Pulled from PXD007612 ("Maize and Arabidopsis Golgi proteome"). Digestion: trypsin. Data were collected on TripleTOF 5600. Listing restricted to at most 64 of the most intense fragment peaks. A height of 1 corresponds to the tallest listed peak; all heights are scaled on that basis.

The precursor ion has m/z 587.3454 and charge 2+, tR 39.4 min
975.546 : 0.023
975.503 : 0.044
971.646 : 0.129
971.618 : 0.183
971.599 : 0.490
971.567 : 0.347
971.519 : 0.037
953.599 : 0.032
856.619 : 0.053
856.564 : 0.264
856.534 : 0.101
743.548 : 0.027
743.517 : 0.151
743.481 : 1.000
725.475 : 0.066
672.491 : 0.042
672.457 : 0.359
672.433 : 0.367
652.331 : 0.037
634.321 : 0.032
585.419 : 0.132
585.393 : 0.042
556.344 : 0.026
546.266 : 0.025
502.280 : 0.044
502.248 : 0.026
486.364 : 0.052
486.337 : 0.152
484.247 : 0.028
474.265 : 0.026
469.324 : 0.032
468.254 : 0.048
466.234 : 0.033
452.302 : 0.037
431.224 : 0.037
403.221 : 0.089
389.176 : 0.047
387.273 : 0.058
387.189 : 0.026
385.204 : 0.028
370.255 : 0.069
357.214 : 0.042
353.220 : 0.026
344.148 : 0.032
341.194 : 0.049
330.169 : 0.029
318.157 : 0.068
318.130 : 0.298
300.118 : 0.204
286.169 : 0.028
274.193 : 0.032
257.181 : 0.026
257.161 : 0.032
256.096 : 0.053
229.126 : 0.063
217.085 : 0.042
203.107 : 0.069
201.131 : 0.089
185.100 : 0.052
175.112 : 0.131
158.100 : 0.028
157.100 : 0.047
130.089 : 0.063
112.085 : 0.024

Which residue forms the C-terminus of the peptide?
R = arginine.

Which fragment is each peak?
175.112	y1
274.193	y2
387.273	y3
486.337	y4
585.419	y5
672.433	y6
743.481	y7
856.564	y8
971.599	y9
203.107	b2
318.130	b3
431.224	b4
502.248	b5
257.161	y2-NH3
370.255	y3-NH3
469.324	y4-NH3
725.475	y7-H2O
953.599	y9-H2O
300.118	b3-H2O
484.247	b5-H2O
403.221	a4
474.265	a5
217.085	internal TD
330.169	internal TDI
357.214	internal ASVV
387.189	internal DIAS
112.085	Imm-R-NH3

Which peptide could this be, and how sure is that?
TTDIASVVLVR (0.99)

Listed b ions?
b2, b3, b4 and b5.

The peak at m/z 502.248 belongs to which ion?
Ion b5 is the peak at m/z 502.248: the first 5 residues (TTDIA), charge 1+.

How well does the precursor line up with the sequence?
The theoretical value, m/z 587.3455, yields a relative error of -0.2 ppm.